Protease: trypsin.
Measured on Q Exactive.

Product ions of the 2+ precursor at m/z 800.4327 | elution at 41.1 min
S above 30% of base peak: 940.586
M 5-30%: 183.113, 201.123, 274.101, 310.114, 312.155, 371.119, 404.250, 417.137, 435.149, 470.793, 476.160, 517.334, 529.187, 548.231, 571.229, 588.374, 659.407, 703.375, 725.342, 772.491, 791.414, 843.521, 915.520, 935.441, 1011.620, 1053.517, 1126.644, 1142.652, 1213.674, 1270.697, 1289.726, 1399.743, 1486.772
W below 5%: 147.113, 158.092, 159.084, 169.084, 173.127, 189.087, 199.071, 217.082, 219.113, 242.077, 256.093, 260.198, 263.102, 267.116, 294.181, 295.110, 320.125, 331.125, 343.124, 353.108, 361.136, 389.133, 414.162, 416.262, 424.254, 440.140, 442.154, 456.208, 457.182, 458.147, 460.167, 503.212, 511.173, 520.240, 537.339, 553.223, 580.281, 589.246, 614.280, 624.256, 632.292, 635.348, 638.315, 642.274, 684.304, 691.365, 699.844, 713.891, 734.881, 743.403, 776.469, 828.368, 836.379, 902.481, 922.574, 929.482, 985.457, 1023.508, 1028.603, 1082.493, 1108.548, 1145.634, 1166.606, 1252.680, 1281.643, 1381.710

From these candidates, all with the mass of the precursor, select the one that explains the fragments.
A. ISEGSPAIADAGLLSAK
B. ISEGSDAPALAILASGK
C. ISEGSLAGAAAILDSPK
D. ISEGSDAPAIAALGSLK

ISEGSDAPAIAALGSLK, choice D.

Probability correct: 0.99
Peak identities: 147.113 (y1); 173.127 (a2); 183.113 (b2-H2O); 189.087 (internal-SE-CO); 199.071 (internal-SE-H2O); 201.123 (b2); 217.082 (internal-SE); 256.093 (internal-SEG-H2O); 260.198 (y2); 274.101 (internal-SEG); 312.155 (b3-H2O); 331.125 (internal-GSDA); 361.136 (internal-SEGS); 404.250 (y4); 424.254 (internal-PAIAA); 456.208 (b5-H2O); 470.793 (y10^2+); 517.334 (y5); 537.339 (internal-PAIAAL); 571.229 (b6-H2O); 588.374 (y6); 589.246 (b6); 642.274 (b7-H2O); 659.407 (y7); 691.365 (y15-H2O^2+); 734.881 (y16-H2O^2+); 772.491 (y8); 828.368 (b9); 843.521 (y9); 922.574 (y10-H2O); 940.586 (y10); 1011.620 (y11); 1126.644 (y12); 1213.674 (y13); 1252.680 (y14-H2O); 1270.697 (y14); 1399.743 (y15); 1486.772 (y16)